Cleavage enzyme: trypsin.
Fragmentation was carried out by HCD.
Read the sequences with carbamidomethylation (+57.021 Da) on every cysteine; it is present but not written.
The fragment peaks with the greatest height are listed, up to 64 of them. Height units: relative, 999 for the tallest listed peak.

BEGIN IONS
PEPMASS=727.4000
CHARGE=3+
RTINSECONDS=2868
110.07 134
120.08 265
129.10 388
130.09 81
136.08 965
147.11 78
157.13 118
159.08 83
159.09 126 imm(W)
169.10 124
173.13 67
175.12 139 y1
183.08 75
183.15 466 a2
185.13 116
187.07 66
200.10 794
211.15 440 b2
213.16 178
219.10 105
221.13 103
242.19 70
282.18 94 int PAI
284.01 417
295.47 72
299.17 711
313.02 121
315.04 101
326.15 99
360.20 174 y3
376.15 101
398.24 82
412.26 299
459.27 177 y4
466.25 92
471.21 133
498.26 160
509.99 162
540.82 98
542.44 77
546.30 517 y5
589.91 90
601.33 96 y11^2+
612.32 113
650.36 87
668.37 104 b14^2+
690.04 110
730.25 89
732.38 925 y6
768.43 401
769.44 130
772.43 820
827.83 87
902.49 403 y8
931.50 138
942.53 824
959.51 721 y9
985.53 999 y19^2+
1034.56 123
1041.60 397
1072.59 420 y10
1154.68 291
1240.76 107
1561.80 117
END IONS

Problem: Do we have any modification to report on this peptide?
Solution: No.

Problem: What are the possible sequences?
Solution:
1) IPPAIKSANSELGGIWSVGQR	99%
Likely co-fragmented peptide: AQVLVGIPLETGQK [z=2] - y1 147.11, b2 200.10, b3 299.17, b4 412.26, y7 772.43, y9 942.53, y10 1041.60, y11 1154.68